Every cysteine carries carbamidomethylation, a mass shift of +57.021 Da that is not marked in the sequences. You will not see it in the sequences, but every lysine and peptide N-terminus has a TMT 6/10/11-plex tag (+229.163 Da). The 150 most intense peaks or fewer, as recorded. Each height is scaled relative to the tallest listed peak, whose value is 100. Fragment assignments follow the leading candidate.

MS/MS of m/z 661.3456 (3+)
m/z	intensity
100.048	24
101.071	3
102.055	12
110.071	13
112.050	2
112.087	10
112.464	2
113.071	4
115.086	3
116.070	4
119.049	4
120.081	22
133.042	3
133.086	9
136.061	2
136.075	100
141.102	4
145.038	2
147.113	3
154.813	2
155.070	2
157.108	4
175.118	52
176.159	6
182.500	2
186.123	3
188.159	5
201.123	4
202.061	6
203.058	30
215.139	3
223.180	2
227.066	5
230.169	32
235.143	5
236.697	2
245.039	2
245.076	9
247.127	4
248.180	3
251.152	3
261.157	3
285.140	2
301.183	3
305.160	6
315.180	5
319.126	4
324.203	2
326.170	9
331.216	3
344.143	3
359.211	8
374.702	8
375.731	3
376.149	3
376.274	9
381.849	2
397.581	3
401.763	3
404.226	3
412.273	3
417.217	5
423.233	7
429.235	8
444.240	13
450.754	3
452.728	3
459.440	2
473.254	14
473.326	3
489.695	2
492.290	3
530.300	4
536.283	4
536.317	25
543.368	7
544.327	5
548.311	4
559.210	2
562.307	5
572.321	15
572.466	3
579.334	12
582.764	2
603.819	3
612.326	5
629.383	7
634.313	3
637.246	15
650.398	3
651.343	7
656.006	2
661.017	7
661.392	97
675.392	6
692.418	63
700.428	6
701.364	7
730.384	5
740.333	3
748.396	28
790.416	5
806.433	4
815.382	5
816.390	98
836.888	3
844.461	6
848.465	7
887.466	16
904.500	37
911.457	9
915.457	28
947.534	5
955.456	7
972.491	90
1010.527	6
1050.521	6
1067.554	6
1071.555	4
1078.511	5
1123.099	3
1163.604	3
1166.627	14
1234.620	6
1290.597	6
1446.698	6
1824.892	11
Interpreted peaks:
imm Y: 136.075
b6: 972.491
y1: 175.118
intact tag: 230.169
y6: 748.396
y4: 536.317
imm F: 120.081
imm E: 102.055
imm R-NH3: 112.087
y7: 911.457
internal PDI: 326.170
b5++: 429.235
y6++: 374.702
y5: 651.343
y3: 423.233
b6-NH3: 955.456
b10: 1446.698
y8: 1010.527
y2-NH3: 305.160
b8: 1234.620
y6-H2O: 730.384
b3++: 315.180
b3-NH3: 612.326
y1-H2O: 157.108
b7++: 536.283
b7: 1071.555
internal VED: 344.143
y5-NH3: 634.313
internal YPD: 376.149
Best hit: RENVEDVYPDITFR, 0.99
Mods: only the fixed ones; Molecular formula: C85[13C]4H137N22[15N]O28; Calculated mass: 1981.0108 Da; Matched intensity: 37%; Organism: Nematostella vectensis; Observed mass: 1981.015 Da

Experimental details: The sample derives from Nematostella vectensis. Sample details: material: decellularized mesoglea (extracellular matrix). For digestion, trypsin was used. Recorded on Q Exactive.